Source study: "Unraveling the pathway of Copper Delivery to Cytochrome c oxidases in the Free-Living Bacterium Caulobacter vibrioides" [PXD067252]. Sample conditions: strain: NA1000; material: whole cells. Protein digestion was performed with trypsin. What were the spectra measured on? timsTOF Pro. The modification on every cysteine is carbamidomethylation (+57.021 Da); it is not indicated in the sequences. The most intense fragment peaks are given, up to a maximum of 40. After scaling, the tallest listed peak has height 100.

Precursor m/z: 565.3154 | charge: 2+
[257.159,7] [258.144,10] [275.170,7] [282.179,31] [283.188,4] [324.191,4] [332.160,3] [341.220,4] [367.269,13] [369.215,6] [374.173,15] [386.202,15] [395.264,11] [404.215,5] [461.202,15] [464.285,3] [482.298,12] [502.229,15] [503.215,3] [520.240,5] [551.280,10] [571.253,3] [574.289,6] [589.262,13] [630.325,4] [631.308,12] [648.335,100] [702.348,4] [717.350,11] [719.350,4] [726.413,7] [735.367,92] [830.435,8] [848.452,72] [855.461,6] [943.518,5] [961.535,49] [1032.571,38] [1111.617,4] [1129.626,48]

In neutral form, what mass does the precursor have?
A neutral mass of 1128.616 Da follows from (m/z − 1.00728) × 2.

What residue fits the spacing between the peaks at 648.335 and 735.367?
The interval measures 87.032 and matches serine (S), residue mass 87.032.

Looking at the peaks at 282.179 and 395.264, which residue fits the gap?
The match is leucine or isoleucine (L/I): gap 113.085, residue mass 113.084.

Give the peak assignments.
y2 (275.170) | y3 (404.215) | y4 (551.280) | y5 (648.335) | y6 (735.367) | y7 (848.452) | y8 (961.535) | y9 (1032.571) | b3 (282.179) | b4 (395.264) | b5 (482.298) | b7 (726.413) | b8 (855.461) | y2-H2O (257.159) | y2-NH3 (258.144) | y3-H2O (386.202) | y5-H2O (630.325) | y5-NH3 (631.308) | y6-H2O (717.350) | y7-H2O (830.435) | y8-H2O (943.518) | b5-H2O (464.285) | a4 (367.269) | p (1129.626) | internal SPF (332.160) | internal PFE (374.173) | internal SPFE (461.202) | internal PFEQ (502.229)

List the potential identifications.
PAILSPFEQK
Estimated confidence: almost certain, 99%

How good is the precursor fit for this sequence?
The error is -1.5 ppm relative to the theoretical m/z of 565.3162.

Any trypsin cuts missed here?
No missed cleavages.